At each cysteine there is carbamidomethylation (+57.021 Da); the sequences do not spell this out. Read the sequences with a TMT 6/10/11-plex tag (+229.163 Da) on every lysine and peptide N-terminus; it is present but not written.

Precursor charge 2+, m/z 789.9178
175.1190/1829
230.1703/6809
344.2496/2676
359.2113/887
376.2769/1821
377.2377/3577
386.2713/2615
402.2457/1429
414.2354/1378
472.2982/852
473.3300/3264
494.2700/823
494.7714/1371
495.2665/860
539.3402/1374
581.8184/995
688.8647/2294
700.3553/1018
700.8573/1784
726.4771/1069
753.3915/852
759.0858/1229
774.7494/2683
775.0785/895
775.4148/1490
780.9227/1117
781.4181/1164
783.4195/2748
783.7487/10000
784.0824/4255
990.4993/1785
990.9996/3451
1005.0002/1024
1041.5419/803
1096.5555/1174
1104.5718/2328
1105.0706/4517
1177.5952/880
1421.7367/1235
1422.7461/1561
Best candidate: ELQFSVEDINR (0.90)
Share of listed intensity explained: 15%
Cleavages seen: 4 of 10
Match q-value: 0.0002
Protein: Ankyrin 1 (Ank1, A0A8I5ZJ94)
Protein positions: 1465-1475
Protein's organism: Rattus norvegicus
Precursor neutral mass: 1577.821 Da
Stretches of unproven order: Q3-D8, I9-N10
Peaks accounted for:
| m/z | ion |
|---|---|
| 175.12 | y1 +R |
| 402.25 | y3 +IN |
| 359.21 | b1 +E |
| 472.30 | b2 +L |
| 1177.60 | b8 |
| 230.17 | intact tag |

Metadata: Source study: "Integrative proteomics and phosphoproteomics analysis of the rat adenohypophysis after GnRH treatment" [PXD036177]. Sample species: Rattus norvegicus. Experimental condition: material: adenohypophysis; multiplexed conditions: negative control and GnRH (gonadorelin) treated. Protein digestion was performed with trypsin. Data were collected with HCD fragmentation on Q Exactive HF.